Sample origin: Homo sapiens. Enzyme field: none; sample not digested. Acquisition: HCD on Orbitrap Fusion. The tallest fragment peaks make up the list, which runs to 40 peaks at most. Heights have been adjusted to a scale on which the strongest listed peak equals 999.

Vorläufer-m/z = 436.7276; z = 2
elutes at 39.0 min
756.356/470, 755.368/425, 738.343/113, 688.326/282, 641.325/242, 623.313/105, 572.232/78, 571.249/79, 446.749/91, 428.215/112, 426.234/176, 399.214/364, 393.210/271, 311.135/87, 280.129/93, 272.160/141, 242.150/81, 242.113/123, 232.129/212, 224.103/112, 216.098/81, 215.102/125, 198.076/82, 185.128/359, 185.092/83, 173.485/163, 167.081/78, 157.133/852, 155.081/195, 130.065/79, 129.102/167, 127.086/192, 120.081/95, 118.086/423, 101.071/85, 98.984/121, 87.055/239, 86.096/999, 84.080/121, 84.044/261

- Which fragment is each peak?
  118.086 -> y1 +V, 232.129 -> y2 +N, 688.326 -> y7, 185.128 -> b2 +AL, 242.150 -> b3 +G, 426.234 -> b5 +PS, 641.325 -> b7 +SQ, 755.368 -> b8 +N, 215.102 -> y2-NH3, 623.313 -> b7-H2O, 738.343 -> b8-NH3, 157.133 -> a2, 428.215 -> precursor-NH3^2+, 127.086 -> GP-CO internal, 155.081 -> GP internal, 167.081 -> PS-H2O internal, 185.092 -> PS internal, 216.098 -> SQ internal, 224.103 -> GPS-H2O internal, 242.113 -> GPS internal, 84.044 -> imm(Q-NH3), 86.096 -> imm(L/I), 87.055 -> imm(N), 101.071 -> imm(Q)

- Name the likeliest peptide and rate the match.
  1) ALGPSSQNV | 0.99